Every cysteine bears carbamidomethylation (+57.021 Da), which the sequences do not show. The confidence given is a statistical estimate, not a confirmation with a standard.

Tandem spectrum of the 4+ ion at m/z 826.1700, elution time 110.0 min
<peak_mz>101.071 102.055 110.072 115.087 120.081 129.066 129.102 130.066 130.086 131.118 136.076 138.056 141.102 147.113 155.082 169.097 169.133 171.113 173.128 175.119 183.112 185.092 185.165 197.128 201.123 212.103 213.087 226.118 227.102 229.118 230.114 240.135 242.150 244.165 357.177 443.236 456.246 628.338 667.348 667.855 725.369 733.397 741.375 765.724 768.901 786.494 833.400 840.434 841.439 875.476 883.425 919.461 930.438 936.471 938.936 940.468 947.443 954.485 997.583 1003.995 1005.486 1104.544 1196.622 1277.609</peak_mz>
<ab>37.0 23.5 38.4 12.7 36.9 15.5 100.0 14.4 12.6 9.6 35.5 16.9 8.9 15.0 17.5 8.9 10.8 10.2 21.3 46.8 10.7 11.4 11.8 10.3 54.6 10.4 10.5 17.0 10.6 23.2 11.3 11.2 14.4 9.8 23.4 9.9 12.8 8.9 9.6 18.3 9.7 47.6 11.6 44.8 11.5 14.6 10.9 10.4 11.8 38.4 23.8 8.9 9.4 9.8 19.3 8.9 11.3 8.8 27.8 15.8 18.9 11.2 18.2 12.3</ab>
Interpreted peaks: y1-H2O+ = 129.102 | a2+ = 201.123 | imm Q = 101.071 | y15++ = 883.425 | imm E = 102.055 | b3+ = 357.177 | b2+ = 229.118 | y16-NH3++ = 938.936 | y8+ = 1005.486 | b11+ = 1196.622 | y17++ = 1003.995 | y1+ = 147.113 | b4+ = 456.246 | y1-NH3+ = 130.086 | y16++ = 947.443 | y9+ = 1104.544 | b9-H2O+ = 936.471 | y11++ = 667.348 | b9+ = 954.485
Suggested sequence: DLQVKPGESLEVIQTTDDTKVLCRNEEGK
ID confidence: fairly confident
Alternative assignments: nothing close
Theoretical neutral mass: 3300.6508 Da | Explained intensity: 37% | Cleavages seen: 12 of 28 | Source protein: FYN-binding protein 1 (FYB1, O15117)

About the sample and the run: The sample under study is from Homo sapiens. Experimental condition: material: peripheral blood mononuclear cells; treatment: inflammatory stimulation plus dexamethasone; extract: nuclear proteins; method: Q Exactive LC-MS/MS. Digest: trypsin. Peptide fragmentation: HCD.